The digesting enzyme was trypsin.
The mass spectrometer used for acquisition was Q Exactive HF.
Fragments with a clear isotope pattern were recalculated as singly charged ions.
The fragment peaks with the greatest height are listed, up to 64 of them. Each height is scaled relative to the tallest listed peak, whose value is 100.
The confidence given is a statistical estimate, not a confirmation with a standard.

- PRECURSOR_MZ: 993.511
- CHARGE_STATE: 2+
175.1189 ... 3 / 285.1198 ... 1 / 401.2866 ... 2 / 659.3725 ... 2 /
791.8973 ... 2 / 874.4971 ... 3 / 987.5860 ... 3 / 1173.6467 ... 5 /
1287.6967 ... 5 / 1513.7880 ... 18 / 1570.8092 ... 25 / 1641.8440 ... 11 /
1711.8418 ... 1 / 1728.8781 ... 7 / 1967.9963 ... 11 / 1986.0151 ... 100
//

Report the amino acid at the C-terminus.
R = arginine.

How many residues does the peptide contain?
Residue count: 19.

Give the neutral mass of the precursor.
Subtract 1.00728 from the m/z and multiply the result by 2: 1985.007 Da.

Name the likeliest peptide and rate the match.
SGLSAGPENGELSKEELIR
Confidence in the match: almost certain, 99%

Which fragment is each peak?
175.12,y1
401.29,y3
659.37,y5
874.50,y7
987.59,y8
1173.65,y10
1287.70,y11
1513.79,y13
1570.81,y14
1641.84,y15
1711.84,y16-NH3
1728.88,y16
1986.02,prec